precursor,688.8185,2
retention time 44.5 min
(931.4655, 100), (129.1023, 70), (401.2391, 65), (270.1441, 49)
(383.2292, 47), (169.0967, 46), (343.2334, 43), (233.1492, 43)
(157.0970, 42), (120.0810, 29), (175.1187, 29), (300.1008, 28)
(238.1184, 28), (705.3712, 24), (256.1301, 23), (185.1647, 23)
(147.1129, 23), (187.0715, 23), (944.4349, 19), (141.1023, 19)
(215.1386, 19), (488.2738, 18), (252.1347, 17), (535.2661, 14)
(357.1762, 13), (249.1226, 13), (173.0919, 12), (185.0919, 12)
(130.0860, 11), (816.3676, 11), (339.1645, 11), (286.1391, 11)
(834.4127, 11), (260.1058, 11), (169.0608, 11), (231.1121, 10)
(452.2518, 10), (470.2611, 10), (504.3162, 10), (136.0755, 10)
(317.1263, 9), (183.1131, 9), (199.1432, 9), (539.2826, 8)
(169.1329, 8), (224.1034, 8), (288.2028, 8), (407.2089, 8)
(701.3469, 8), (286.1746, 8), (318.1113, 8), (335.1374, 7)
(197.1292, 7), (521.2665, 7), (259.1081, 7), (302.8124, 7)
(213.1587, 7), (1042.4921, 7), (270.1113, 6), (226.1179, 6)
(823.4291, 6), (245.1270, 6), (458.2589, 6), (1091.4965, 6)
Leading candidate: GVEFGADENDPVK [95%]
Theoretical neutral mass: 1375.6256 Da; Cleavages seen: 8 of 12; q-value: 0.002; From protein: PTS system EIIA component (PMI1777, B4EZE5)
Assignments:
ion	m/z
a2	129.10
y3	343.23
b2	157.10
immonium F	120.08
y1	147.11
y9	944.43
y1-NH3	130.09
y7	816.37
b3	286.14
y6	701.35
y4	458.26
y10	1091.50
Probable co-eluting peptide: EGMQPEGIQMTR (2+, m/z 688.82): y1 175.12, b2 187.07, b3 318.11, y3 407.21, y4 535.27, y6 705.37, y7 834.41, y8 931.47

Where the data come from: The study's record names Candida albicans and Proteus mirabilis HI4320. Sample conditions: strain: HI4320; medium: KBM cell culture medium; treatment: none (unconditioned medium); time: 5 h. The proteins underwent trypsin digestion. MS/MS acquired on Q Exactive HF.